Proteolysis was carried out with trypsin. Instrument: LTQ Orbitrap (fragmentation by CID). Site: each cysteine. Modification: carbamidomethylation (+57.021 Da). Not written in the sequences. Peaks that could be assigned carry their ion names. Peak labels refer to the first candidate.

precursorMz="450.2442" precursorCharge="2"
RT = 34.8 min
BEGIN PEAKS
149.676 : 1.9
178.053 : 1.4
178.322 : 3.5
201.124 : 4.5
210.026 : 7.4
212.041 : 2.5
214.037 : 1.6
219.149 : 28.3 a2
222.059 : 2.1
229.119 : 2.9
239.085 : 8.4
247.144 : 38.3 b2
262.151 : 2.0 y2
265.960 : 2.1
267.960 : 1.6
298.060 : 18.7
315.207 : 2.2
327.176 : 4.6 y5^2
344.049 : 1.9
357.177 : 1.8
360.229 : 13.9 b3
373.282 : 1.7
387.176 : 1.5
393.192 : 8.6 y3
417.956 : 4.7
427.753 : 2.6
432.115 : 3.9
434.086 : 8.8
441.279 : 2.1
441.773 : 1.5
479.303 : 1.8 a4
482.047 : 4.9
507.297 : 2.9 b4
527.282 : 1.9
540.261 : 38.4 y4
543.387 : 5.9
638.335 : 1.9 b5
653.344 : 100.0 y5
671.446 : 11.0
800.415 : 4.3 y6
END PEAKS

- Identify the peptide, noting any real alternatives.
  VFIFMSR
Confidence: secure
Alternative assignments: none

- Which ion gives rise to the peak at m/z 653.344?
  The ion y5 accounts for m/z 653.344: the last 5 residues (IFMSR), charge 1+.

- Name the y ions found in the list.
  y2, y3, y4, y5 and y6.